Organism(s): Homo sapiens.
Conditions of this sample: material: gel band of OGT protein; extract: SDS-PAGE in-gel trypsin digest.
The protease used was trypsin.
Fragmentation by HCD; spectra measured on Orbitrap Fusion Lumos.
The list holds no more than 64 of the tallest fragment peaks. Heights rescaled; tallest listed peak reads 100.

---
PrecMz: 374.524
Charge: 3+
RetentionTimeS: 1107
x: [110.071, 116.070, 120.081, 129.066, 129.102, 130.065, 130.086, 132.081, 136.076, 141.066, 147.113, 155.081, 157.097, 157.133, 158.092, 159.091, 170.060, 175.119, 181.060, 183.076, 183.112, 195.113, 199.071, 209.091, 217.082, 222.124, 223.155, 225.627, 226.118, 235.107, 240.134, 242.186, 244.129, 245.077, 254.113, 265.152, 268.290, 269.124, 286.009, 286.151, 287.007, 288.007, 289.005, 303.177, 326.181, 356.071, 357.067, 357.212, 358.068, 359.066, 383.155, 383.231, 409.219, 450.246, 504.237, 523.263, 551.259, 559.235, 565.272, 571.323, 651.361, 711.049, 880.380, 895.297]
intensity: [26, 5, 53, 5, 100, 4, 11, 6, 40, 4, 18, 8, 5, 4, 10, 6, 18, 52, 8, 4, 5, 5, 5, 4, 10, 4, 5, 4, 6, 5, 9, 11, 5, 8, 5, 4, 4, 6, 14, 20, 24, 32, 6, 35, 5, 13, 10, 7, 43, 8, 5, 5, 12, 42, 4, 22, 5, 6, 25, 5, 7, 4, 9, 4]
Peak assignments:
- immonium F, 120.081
- y1-NH3, 158.092
- y1, 175.119
- y3^2, 225.627
- b2, 242.186
- y2-NH3, 286.151
- y2, 303.177
- b3, 357.212
- y3, 450.246
- y4, 565.272
- y7, 880.380
Sequence: LKDEADFQR (prob. 98%)
Formula: C48H76N14O17
Bond coverage: 6 of 8
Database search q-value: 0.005
Source protein: USP6 N-terminal-like protein (USP6NL, Q92738)
Taxon: Homo sapiens